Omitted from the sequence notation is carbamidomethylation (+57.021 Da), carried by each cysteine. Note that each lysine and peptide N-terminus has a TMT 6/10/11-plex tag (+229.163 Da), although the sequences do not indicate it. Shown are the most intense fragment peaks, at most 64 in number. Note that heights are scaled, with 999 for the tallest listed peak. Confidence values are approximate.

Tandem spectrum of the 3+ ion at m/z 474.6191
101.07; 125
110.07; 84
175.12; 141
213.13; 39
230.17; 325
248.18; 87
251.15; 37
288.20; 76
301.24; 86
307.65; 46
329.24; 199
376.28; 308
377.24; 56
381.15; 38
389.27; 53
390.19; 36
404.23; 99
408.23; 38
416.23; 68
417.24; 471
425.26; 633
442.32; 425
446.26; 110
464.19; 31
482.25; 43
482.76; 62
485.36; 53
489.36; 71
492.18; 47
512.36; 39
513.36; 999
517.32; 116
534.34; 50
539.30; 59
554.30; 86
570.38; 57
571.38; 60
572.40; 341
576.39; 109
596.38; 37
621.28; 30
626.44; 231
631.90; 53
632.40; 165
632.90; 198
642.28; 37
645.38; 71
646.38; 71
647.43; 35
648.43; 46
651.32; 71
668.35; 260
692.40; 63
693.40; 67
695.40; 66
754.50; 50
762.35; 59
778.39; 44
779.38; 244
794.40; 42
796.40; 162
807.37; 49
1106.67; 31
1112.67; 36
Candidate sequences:
* VLAIQNEHIR | 0.99
PTMs: only the fixed ones
Molecular formula: C60[13C]4H109N18[15N]O17
Calculated mass: 1420.8353 Da
Precursor mass error: +0.1 ppm
Bond coverage: 9 of 9
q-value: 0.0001
Neutral mass: 1420.835 Da
Residues whose order the peaks leave open: none
Identified fragments:
  175.12 y1
  288.20 y2
  425.26 y3
  213.13 y3^2
  554.30 y4
  668.35 y5
  796.40 y6
  329.24 b1
  442.32 b2
  513.36 b3
  626.44 b4
  754.50 b5
  408.23 y3-NH3
  651.32 y5-NH3
  778.39 y6-H2O
  779.38 y6-NH3
  390.19 y6-NH3^2
  482.25 y8-NH3^2
  301.24 a1
  485.36 a3
  251.15 int. HI
  381.15 int. NEH
  101.07 imm(Q)
  110.07 imm(H)
  230.17 whole tag

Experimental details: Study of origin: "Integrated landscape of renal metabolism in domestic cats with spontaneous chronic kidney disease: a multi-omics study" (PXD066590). This one is from Felis catus. The sample: material: kidney medulla. Enzyme used for proteolysis: trypsin. Measurements were performed with Orbitrap Fusion Lumos as the instrument.